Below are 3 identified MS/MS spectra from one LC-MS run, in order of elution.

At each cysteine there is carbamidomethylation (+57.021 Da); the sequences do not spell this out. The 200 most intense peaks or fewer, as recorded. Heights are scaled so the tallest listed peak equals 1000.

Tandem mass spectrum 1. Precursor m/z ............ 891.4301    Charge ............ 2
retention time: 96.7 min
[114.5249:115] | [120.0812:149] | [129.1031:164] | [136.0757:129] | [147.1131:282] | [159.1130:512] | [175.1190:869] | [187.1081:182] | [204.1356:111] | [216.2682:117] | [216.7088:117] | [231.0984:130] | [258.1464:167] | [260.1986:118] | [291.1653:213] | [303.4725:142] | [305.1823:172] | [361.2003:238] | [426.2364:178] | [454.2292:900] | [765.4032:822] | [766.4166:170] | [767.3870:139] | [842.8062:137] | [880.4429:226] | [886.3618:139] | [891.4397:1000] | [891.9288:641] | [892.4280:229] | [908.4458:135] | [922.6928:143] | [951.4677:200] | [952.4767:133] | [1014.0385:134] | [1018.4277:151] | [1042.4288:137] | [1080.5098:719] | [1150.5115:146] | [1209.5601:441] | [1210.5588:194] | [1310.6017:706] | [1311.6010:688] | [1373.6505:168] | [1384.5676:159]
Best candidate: SVN(+0.98)GITEEADPTIYSGK
Reliability: 0.90
Competing matches: SVNGITEEADPTIYSGK as its M+1 isotope (0.05)
Calculated mass: 1780.8367 Da; Organism: Homo sapiens
Peak labels under the best match: [(129.1031, "y1-H2O"), (136.0757, "Y immonium"), (147.1131, "y1"), (159.1130, "a2"), (187.1081, "b2"), (204.1356, "y2"), (231.0984, "int TE"), (291.1653, "y3"), (454.2292, "y4"), (765.4032, "y7"), (880.4429, "y8"), (951.4677, "y9"), (952.4767, "y9 M+1"), (1080.5098, "y10"), (1209.5601, "y11"), (1210.5588, "y11 M+1"), (1310.6017, "y12"), (1311.6010, "y12 M+1")]

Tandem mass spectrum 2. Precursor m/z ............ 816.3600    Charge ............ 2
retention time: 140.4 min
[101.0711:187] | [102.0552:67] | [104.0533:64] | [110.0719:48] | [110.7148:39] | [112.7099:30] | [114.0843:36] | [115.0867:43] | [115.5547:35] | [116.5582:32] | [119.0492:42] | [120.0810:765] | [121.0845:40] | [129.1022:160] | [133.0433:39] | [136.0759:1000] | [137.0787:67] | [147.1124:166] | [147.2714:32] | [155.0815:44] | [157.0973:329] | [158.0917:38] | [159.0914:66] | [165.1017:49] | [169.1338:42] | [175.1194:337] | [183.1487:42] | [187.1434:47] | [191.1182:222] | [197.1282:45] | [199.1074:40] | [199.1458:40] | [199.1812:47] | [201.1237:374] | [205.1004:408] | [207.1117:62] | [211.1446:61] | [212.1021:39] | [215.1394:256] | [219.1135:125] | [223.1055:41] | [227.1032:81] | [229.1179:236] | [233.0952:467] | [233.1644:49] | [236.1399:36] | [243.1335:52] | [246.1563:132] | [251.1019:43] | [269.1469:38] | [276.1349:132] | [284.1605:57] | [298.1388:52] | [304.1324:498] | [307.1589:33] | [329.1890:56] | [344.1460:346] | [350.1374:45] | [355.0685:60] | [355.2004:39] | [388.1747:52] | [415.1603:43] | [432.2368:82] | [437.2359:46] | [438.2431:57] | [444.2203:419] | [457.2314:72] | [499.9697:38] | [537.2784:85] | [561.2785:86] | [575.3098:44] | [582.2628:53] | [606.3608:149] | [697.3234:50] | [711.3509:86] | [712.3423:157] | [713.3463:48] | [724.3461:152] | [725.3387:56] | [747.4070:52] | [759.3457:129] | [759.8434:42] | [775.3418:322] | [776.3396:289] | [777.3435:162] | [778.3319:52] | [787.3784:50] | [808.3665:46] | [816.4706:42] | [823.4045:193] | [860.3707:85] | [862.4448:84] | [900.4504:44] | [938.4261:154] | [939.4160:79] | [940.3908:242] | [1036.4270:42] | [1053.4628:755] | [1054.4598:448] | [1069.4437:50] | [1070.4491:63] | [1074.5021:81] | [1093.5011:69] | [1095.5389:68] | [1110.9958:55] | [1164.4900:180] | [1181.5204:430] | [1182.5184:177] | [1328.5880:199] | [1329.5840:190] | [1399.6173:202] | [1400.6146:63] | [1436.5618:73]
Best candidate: TMAFQN(+0.98)DVYEWAR
Reliability: 0.99
Calculated mass: 1630.7086 Da; Organism: Homo sapiens
Peak labels: [(101.0711, "Q immonium"), (102.0552, "E immonium"), (104.0533, "M immonium"), (120.0810, "F immonium"), (121.0845, "F immonium M+1"), (136.0759, "Y immonium"), (137.0787, "Y immonium M+1"), (158.0917, "y1-NH3"), (159.0914, "W immonium"), (175.1194, "y1"), (191.1182, "int AF-CO"), (205.1004, "a2"), (219.1135, "int AF"), (233.0952, "b2"), (246.1563, "y2"), (276.1349, "a3"), (304.1324, "b3"), (432.2368, "y3"), (561.2785, "y4"), (582.2628, "y9-H2O++"), (724.3461, "y5"), (823.4045, "y6"), (938.4261, "y7"), (1036.4270, "y8-NH3"), (1053.4628, "y8"), (1054.4598, "y8 M+1"), (1164.4900, "y9-NH3"), (1181.5204, "y9"), (1182.5184, "y9 M+1"), (1328.5880, "y10"), (1329.5840, "y10 M+1"), (1399.6173, "y11"), (1400.6146, "y11 M+1")]

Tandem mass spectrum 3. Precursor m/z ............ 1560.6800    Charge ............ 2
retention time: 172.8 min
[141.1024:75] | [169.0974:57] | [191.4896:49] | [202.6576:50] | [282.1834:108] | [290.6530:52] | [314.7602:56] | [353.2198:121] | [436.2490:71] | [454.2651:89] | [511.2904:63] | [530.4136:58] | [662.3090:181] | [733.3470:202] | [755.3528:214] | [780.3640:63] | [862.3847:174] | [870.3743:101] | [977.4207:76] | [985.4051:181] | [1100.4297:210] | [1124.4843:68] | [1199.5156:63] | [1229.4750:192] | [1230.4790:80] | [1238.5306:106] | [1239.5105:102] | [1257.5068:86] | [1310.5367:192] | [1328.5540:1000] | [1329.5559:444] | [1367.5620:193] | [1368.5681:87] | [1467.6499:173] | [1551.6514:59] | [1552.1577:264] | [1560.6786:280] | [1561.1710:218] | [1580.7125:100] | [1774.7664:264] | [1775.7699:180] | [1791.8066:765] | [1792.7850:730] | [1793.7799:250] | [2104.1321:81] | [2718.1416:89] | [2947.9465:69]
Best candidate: APLATGEDDDDEVPDLVENFDEASKNEAN as its M+1 isotope
Reliability: 0.90
Calculated mass: 3118.3375 Da; Organism: Homo sapiens
Peak labels: [(141.1024, "a2"), (169.0974, "b2"), (282.1834, "b3"), (353.2198, "b4"), (436.2490, "b5-H2O"), (454.2651, "b5"), (511.2904, "b6"), (662.3090, "y6"), (733.3470, "y7"), (755.3528, "b8"), (862.3847, "y8"), (870.3743, "b9"), (977.4207, "y9"), (985.4051, "b10"), (1100.4297, "b11"), (1124.4843, "y10"), (1229.4750, "b12"), (1230.4790, "b12 M+1"), (1238.5306, "y11"), (1310.5367, "b13-H2O"), (1328.5540, "b13"), (1329.5559, "b13 M+1"), (1367.5620, "y12"), (1368.5681, "y12 M+1"), (1551.6514, "prec-NH3++"), (1552.1577, "prec-NH3++ M+1"), (1774.7664, "y16-NH3"), (1775.7699, "y16-NH3 M+1"), (1791.8066, "y16")]

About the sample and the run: The analysed material came from Homo sapiens. Recorded for this sample: strain: MCF7; material: cell line. MS/MS fragmentation: HCD.